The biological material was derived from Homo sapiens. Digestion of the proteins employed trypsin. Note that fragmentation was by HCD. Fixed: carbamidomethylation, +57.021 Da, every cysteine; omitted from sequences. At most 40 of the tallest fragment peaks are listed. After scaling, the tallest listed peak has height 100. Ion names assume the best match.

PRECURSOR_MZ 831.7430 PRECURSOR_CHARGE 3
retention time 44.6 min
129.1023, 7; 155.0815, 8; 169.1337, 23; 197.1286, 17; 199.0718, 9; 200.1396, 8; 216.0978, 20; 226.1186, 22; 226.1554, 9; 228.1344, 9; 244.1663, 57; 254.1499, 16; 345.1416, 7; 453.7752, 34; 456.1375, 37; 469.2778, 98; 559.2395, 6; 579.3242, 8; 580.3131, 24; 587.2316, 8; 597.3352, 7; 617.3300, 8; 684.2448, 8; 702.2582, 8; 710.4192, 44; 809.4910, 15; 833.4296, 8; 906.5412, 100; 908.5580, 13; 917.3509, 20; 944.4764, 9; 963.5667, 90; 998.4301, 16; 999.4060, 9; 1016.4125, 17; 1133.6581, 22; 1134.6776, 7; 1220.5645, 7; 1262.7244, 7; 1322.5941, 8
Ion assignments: 244.17 is y2 +PK; 469.28 is y4 +PQ; 597.34 is y5 +Q; 710.42 is y6 +L; 809.49 is y7 +V; 906.54 is y8 +P; 453.78 is y8++; 963.57 is y9 +G; 1133.66 is y11 +GL; 1262.72 is y12 +E; 587.23 is b5; 702.26 is b6 +D; 917.35 is b8 +SQ; 1016.41 is b9 +V; 129.10 is y1-H2O; 226.16 is y2-H2O; 580.31 is y5-NH3; 456.14 is b4-H2O; 684.24 is b6-H2O; 559.24 is a5; 155.08 is internal GP; 169.13 is internal PV-CO; 197.13 is internal PV; 200.14 is internal QV-CO; 216.10 is internal SQ; 226.12 is internal QP; 228.13 is internal QV; 254.15 is internal GPV; 345.14 is internal SQE
Suggested sequence: EDNDLDSQVSQEGLGPVLQPQPK - 99%
PTMs: none
Theoretical neutral mass: 2492.2031 Da
Intensity explained: 88%
Backbone bonds with an ion: 13 of 22
Organism: Homo sapiens
Stretches of unproven order: E1-L5, S7-Q8, S10-Q11, G13-L14, P20-Q21, P22-K23